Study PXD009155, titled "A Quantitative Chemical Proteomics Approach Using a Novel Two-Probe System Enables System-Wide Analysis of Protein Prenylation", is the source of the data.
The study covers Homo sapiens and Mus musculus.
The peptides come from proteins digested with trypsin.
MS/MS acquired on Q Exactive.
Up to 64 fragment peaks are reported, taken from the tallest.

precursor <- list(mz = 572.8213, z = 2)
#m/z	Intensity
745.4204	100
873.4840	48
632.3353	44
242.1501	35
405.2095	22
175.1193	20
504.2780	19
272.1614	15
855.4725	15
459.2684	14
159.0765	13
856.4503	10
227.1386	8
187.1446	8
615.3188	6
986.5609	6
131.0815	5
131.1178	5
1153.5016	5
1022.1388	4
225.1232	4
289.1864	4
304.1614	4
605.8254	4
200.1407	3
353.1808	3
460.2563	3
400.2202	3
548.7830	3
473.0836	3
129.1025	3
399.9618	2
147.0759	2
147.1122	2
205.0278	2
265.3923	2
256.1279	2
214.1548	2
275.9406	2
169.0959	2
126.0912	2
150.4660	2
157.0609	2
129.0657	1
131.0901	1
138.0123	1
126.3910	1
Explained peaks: 175.1193: y1+ | 304.1614: y2+ | 405.2095: y3+ | 504.2780: y4+ | 632.3353: y5+ | 745.4204: y6+ | 873.4840: y7+ | 986.5609: y8+ | 159.0765: b2+ | 272.1614: b3+ | 400.2202: b4+ | 855.4725: y7-H2O+ | 856.4503: y7-NH3+ | 131.0815: a2+ | 214.1548: internal LQ-CO | 242.1501: internal LQ
Peptide: SALQLQVTER
Est. probability: 99%
Modifications: none; Theoretical neutral mass: 1143.6248 Da; Share of listed intensity explained: 77%; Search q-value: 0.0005; Peptide ends: one end was not made by the enzyme; Stretches of unproven order: S1-A2